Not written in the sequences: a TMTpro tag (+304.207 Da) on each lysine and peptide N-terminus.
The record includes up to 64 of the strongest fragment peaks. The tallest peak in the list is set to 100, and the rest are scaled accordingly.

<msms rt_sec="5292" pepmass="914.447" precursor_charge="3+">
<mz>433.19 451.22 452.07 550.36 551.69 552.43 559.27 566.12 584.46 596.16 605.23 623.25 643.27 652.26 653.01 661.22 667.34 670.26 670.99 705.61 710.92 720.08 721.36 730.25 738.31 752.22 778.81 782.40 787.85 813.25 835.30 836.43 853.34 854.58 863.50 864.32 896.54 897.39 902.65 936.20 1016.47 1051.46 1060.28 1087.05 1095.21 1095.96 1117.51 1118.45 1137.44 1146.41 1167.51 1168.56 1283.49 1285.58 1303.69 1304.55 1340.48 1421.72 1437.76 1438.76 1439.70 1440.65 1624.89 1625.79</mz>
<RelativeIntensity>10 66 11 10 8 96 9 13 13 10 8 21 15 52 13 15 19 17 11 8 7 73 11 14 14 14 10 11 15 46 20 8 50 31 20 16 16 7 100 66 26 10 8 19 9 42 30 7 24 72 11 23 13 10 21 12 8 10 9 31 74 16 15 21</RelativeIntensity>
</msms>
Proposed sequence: QYANDN[Deamidated]GVDGVWTYDDATK
Conf.: 0.50
Other possibilities: QYAN[Deamidated]DNGVDGVWTYDDATK, 0.45
The peaks do not settle the modification site.
Protein's organism: Streptococcus sp.; Measured neutral mass: 2740.319 Da
Peak labels for the leading candidate:
b1 433.19
y1 451.22
y1 13C 452.07
y2 552.43
y7++ 559.27
b8++ 584.46
b2 596.16
y3-H2O 605.23
y3 623.25
y8++ 652.26
b10-H2O++ 661.22
b3 667.34
b10++ 670.26
b11-H2O++ 710.92
b11++ 720.08
y4-NH3 or y10-H2O++ 721.36
y10++ 730.25
y4 738.31
y11++ 787.85
b12++ 813.25
y5 853.34
b13++ 863.50
b5 896.54
b5 13C 897.39
b14-H2O++ 936.20
y6 1016.47
b16++ 1060.28
b17++ 1095.96
y7 1117.51
y7 13C 1118.45
b18++ 1146.41
b8 1167.51
y8-H2O 1285.58
y8 1303.69
y8 13C 1304.55
b11 1438.76
b12 1624.89

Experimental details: Organism(s): Mus musculus. Sample conditions: strain: E14 embryonic stem cells, DPY30-mAID; material: cells; extract: immunoprecipitate; mixed conditions: vehicle (DMSO) 0 h and auxin 8 h; anti-RNA polymerase II and IgG control pull-downs. Proteins were proteolysed with trypsin. Acquired on Orbitrap Fusion Lumos with CID. Fragment tolerance: 0.5 m/z.